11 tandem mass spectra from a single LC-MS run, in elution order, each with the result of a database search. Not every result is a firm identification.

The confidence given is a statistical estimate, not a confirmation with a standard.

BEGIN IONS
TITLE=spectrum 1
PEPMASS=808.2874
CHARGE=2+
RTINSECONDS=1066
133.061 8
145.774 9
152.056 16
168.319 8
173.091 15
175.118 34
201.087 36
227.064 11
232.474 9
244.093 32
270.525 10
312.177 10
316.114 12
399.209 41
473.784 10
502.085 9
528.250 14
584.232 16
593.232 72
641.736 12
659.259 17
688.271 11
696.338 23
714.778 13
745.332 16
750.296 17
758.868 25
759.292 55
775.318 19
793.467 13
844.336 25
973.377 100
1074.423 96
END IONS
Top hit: AEDQTES[Phospho]SC[Carbamidomethyl]ESHR (highly likely, 95%)
Bonds covered: 7 of 12
Neutral mass: 1614.560 Da
Fragment annotation:
m/z 175.118: y1
m/z 312.177: y2
m/z 399.209: y3
m/z 528.250: y4
m/z 775.318: y6
m/z 201.087: b2
m/z 316.114: b3
m/z 844.336: y7-98
m/z 973.377: y8-98
m/z 1074.423: y9-98
m/z 659.259: y11-98^2+
m/z 173.091: a2
m/z 759.292: parent-98^2+
m/z 244.093: int(DQ)

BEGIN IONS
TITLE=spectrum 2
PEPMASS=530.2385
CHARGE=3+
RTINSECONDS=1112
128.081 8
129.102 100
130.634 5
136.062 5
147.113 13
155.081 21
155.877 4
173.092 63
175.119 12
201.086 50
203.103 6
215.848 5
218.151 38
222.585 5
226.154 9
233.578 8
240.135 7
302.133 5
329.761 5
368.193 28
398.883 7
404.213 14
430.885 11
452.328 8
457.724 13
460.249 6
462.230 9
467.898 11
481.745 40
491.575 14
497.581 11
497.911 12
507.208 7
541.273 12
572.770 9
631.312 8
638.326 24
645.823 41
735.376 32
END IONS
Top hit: AETEKQS[Phospho]PPHGEAK (almost certain, 98%)
Bonds covered: 8 of 13
Neutral mass: 1587.694 Da
Fragment annotation:
m/z 147.113: y1
m/z 218.151: y2
m/z 404.213: y4
m/z 541.273: y5
m/z 638.326: y6
m/z 735.376: y7
m/z 368.193: y7^2+
m/z 201.086: b2
m/z 302.133: b3
m/z 129.102: y1-18
m/z 507.208: y9-17^2+
m/z 645.823: y12-98^2+
m/z 572.770: b11-98^2+
m/z 173.092: a2
m/z 497.581: parent-98^3+
m/z 497.911: parent-98^3+ isotope

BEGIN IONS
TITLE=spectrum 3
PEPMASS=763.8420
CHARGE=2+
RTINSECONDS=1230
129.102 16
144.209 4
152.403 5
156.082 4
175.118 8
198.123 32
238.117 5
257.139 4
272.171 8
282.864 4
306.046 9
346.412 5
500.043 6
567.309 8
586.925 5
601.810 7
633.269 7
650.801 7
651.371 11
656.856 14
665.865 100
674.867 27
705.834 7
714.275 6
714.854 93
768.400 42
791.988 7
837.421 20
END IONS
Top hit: KS[Phospho]PAKS[Phospho]PNPSTPR (almost certain, 99%)
Bonds covered: 3 of 12
Neutral mass: 1525.669 Da
Fragment annotation:
m/z 175.118: y1
m/z 272.171: y2
m/z 768.400: y7
m/z 837.421: y8-98
m/z 567.309: y11-98^2+
m/z 650.801: y12-98^2+
m/z 198.123: b2-98
m/z 714.854: parent-98^2+

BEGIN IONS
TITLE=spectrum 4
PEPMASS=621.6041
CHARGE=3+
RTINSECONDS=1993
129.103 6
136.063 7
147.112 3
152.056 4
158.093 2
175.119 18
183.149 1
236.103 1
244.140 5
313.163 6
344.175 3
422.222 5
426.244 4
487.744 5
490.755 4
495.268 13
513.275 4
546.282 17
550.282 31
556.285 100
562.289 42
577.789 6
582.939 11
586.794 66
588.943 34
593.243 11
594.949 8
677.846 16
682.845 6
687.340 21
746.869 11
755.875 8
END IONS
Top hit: RSS[Phospho]LS[Phospho]PTMRPGTGAER (highly likely, 85%); RSS[Phospho]LSPT[Phospho]MRPGTGAER (less likely, 5%)
Bonds covered: 6 of 15
Neutral mass: 1861.790 Da
Fragment annotation for the first candidate:
m/z 175.119: y1
m/z 687.340: y7
m/z 344.175: y7^2+
m/z 422.222: y8^2+
m/z 487.744: y9^2+
m/z 586.794: y11^2+
m/z 244.140: b2
m/z 158.093: y1-17
m/z 577.789: y11-18^2+
m/z 677.846: y13-98^2+
m/z 313.163: b3-98
m/z 426.244: b4-98
m/z 593.243: b5-98
m/z 588.943: parent-98^3+

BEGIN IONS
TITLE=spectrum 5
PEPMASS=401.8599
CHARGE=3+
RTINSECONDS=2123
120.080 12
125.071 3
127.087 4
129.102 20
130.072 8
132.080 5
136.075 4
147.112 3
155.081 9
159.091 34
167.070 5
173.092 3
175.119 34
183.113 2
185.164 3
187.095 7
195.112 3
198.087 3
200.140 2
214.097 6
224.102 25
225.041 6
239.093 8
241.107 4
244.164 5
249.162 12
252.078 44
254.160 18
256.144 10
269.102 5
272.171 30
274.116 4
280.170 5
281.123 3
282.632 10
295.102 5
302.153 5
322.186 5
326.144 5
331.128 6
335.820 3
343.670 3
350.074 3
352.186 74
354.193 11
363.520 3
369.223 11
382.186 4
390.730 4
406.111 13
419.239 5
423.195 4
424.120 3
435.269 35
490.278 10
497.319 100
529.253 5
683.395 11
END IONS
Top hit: QS[Phospho]AGPWPRPK (almost certain, 99%)
Bonds covered: 6 of 9
Neutral mass: 1202.558 Da
Fragment annotation:
m/z 147.112: y1
m/z 244.164: y2
m/z 497.319: y4
m/z 249.162: y4^2+
m/z 683.395: y5
m/z 390.730: y6^2+
m/z 419.239: y7^2+
m/z 424.120: b4
m/z 129.102: y1-18
m/z 529.253: y9-18^2+
m/z 198.087: b2-98
m/z 350.074: b3-17
m/z 326.144: b4-98
m/z 406.111: b4-18
m/z 423.195: b5-98
m/z 159.091: imm W

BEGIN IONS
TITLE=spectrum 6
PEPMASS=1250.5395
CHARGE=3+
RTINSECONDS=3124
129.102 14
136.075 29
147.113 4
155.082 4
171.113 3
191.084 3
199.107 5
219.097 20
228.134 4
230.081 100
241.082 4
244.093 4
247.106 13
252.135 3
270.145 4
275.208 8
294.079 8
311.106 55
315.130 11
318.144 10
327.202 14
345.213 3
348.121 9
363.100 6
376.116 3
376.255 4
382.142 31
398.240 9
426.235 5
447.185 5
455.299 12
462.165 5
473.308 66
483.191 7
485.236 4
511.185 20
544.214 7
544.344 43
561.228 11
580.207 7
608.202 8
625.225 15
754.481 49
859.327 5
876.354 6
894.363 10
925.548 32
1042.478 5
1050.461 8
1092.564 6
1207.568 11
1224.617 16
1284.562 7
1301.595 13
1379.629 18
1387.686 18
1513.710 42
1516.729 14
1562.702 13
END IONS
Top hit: YM[Oxidation]AENPTAGVVQEEEEDNLEYDS[Phospho]DGNPIAPTKK (almost certain, 99%)
Bonds covered: 14 of 32
Neutral mass: 3748.597 Da
Fragment annotation:
m/z 147.113: y1
m/z 275.208: y2
m/z 376.255: y3
m/z 473.308: y4
m/z 544.344: y5
m/z 754.481: y7
m/z 925.548: y9
m/z 1207.568: y11
m/z 311.106: b2
m/z 382.142: b3
m/z 511.185: b4
m/z 625.225: b5
m/z 894.363: b8
m/z 1050.461: b10
m/z 129.102: y1-18
m/z 455.299: y4-18
m/z 1224.617: y12-98
m/z 1387.686: y13-98
m/z 1516.729: y14-98
m/z 1301.595: y23-98^2+
m/z 1379.629: y25-98^2+
m/z 247.106: b2-64
m/z 318.144: b3-64
m/z 447.185: b4-64
m/z 561.228: b5-64
m/z 608.202: b5-17
m/z 876.354: b8-18
m/z 483.191: a4
m/z 171.113: int(PT-28)
m/z 199.107: int(PT)
m/z 228.134: int(VQ)
m/z 244.093: int(EN)
m/z 252.135: int(PTA-18)
m/z 270.145: int(PTA)
m/z 315.130: int(AEN)
m/z 327.202: int(VVQ)
m/z 348.121: int(M[Oxidation]AE)
m/z 398.240: int(APTK)
m/z 426.235: int(PTAGV)
m/z 462.165: int(M[Oxidation]AEN)
m/z 136.075: imm Y

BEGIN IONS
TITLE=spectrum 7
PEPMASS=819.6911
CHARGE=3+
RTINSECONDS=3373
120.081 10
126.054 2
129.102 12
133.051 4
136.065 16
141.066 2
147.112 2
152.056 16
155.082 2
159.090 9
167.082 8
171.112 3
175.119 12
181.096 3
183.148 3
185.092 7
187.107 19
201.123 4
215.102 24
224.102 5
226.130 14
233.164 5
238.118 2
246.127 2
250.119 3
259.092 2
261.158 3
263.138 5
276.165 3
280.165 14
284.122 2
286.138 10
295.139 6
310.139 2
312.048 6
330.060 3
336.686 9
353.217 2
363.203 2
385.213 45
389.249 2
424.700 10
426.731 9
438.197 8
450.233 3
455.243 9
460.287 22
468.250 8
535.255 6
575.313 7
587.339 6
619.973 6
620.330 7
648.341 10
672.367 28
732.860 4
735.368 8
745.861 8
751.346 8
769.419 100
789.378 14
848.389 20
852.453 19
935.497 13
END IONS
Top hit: DVATS[Phospho]PISPTENNTT[Phospho]PPDALTR (about even, 40%); DVATSPIS[Phospho]PTENNTT[Phospho]PPDALTR (less likely, 30%); DVAT[Phospho]SPISPTENNTT[Phospho]PPDALTR (less likely, 5%)
Neutral mass: 2456.051 Da
Fragment annotation for the first candidate:
m/z 175.119: y1
m/z 276.165: y2
m/z 389.249: y3
m/z 460.287: y4
m/z 575.313: y5
m/z 672.367: y6
m/z 336.686: y6^2+
m/z 769.419: y7
m/z 385.213: y7^2+
m/z 215.102: b2
m/z 286.138: b3
m/z 852.453: y8-98
m/z 426.731: y8-98^2+
m/z 187.107: a2
m/z 167.082: int(SP-18)
m/z 171.112: int(VA)
m/z 185.092: int(SP)
m/z 201.123: int(IS)
m/z 284.122: int(PDA)
m/z 310.139: int(PPD)

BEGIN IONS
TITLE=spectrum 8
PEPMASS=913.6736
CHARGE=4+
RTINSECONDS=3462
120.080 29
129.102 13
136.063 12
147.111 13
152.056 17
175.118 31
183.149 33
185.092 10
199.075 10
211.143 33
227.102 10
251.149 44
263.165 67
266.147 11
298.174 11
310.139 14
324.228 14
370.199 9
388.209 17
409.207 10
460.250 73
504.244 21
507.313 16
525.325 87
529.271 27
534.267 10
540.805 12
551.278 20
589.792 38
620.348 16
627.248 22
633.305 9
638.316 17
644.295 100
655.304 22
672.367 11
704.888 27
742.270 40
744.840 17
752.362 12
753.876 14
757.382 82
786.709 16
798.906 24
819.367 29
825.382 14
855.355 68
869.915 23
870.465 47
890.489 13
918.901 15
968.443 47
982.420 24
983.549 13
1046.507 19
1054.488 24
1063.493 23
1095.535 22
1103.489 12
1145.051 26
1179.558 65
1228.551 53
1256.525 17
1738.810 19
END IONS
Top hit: LHHSLS[Phospho]FSGFPSGHHQPPGGLESPLLLDS[Phospho]PTSR (less likely, 30%); LHHS[Phospho]LSFSGFPSGHHQPPGGLESPLLLDS[Phospho]PTSR (less likely, 25%); LHHSLSFS[Phospho]GFPSGHHQPPGGLESPLLLDS[Phospho]PTSR (less likely, 25%); LHHSLSFSGFPS[Phospho]GHHQPPGGLESPLLLDS[Phospho]PTSR (less likely, 5%)
Neutral mass: 3650.665 Da
Fragment annotation for the first candidate:
m/z 175.118: y1
m/z 460.250: y4
m/z 627.248: y5
m/z 742.270: y6
m/z 855.355: y7
m/z 968.443: y8
m/z 589.792: y10^2+
m/z 633.305: y11^2+
m/z 251.149: b2
m/z 388.209: b3
m/z 918.901: b16^2+
m/z 529.271: y5-98
m/z 644.295: y6-98
m/z 757.382: y7-98
m/z 870.465: y8-98
m/z 983.549: y9-98
m/z 540.805: y10-98^2+
m/z 370.199: b3-18
m/z 1095.535: b10-98
m/z 1738.810: b16-98
m/z 869.915: b16-98^2+
m/z 1145.051: b22-98^2+
m/z 1228.551: b23-18^2+
m/z 183.149: int(PL-28)
m/z 185.092: int(PS)
m/z 211.143: int(PL)
m/z 298.174: int(SPL)
m/z 324.228: int(PLL)
m/z 551.278: int(PPGGLE)
m/z 120.080: imm F

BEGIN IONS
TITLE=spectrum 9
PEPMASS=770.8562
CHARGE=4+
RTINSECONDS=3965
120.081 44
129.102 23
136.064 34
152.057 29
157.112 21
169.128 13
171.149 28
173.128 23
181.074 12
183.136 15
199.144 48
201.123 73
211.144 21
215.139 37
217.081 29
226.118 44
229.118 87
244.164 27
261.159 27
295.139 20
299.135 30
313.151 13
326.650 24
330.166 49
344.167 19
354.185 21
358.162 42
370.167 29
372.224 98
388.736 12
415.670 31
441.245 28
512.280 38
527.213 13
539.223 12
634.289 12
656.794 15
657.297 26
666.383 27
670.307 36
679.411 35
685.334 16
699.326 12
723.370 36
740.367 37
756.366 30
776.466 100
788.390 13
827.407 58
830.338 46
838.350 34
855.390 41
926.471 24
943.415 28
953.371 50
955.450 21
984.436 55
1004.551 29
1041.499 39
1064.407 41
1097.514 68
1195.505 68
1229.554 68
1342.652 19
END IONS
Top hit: VEEPSQC[Carbamidomethyl]LASGTAISELIIEDNNAS[Phospho]PQK (highly likely, 90%)
Bonds covered: 10 of 27
Neutral mass: 3079.396 Da
Fragment annotation:
m/z 372.224: y3
m/z 539.223: y4
m/z 838.350: y7
m/z 953.371: y8
m/z 1195.505: y10
m/z 229.118: b2
m/z 358.162: b3
m/z 670.307: b6
m/z 830.338: b7
m/z 943.415: b8
m/z 129.102: y1-18
m/z 441.245: y4-98
m/z 512.280: y5-98
m/z 740.367: y7-98
m/z 855.390: y8-98
m/z 984.436: y9-98
m/z 1064.407: y9-18
m/z 1097.514: y10-98
m/z 201.123: a2
m/z 330.166: a3
m/z 217.081: int(SE)
m/z 226.118: int(PQ)
m/z 295.139: int(PSQ-18)
m/z 313.151: int(PSQ)

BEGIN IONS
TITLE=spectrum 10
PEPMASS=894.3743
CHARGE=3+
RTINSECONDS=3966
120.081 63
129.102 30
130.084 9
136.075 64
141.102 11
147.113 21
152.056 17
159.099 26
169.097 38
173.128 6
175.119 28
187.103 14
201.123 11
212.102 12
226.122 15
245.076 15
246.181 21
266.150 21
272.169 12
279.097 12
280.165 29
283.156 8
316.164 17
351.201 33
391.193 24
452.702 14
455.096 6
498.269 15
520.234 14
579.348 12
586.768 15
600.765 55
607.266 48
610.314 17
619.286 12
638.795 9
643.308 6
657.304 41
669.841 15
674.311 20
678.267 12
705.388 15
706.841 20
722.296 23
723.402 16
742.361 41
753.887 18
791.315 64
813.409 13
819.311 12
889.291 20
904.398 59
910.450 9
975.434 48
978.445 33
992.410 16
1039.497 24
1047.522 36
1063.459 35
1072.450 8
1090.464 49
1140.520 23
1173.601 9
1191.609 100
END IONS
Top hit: GSPPASILSEDEFYDALS[Phospho]DSESER (highly likely, 90%)
Bonds covered: 8 of 23
Neutral mass: 2680.101 Da
Fragment annotation:
m/z 175.119: y1
m/z 391.193: y3
m/z 520.234: y4
m/z 607.266: y5
m/z 722.296: y6
m/z 889.291: y7
m/z 610.314: b7
m/z 723.402: b8
m/z 791.315: y7-98
m/z 904.398: y8-98
m/z 452.702: y8-98^2+
m/z 975.434: y9-98
m/z 1090.464: y10-98
m/z 705.388: b8-18
m/z 266.150: int(PPA)
m/z 579.348: int(PPASIL)
m/z 120.081: imm F
m/z 136.075: imm Y

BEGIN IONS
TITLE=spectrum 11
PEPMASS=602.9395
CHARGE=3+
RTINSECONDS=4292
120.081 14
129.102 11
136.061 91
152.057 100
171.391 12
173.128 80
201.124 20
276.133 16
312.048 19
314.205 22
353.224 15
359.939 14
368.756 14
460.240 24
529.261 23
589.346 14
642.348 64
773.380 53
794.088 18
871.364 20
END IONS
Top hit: SLLFGAMSEMIS[Phospho]PSEK (highly likely, 90%)
Bonds covered: 4 of 15
Neutral mass: 1805.797 Da
Fragment annotation:
m/z 460.240: y4
m/z 871.364: y7
m/z 201.124: b2
m/z 314.205: b3
m/z 129.102: y1-18
m/z 529.261: y5-98
m/z 642.348: y6-98
m/z 773.380: y7-98
m/z 173.128: a2
m/z 276.133: int(FGA)
m/z 120.081: imm F

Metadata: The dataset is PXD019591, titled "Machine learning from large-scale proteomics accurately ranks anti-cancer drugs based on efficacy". Origin (species): Homo sapiens. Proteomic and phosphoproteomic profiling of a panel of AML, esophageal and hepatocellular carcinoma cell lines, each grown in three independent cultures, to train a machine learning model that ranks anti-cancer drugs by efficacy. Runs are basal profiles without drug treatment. Experimental condition: material: cancer cell line. Protease for the digest: trypsin. Mass spectrometer used: Q Exactive Plus.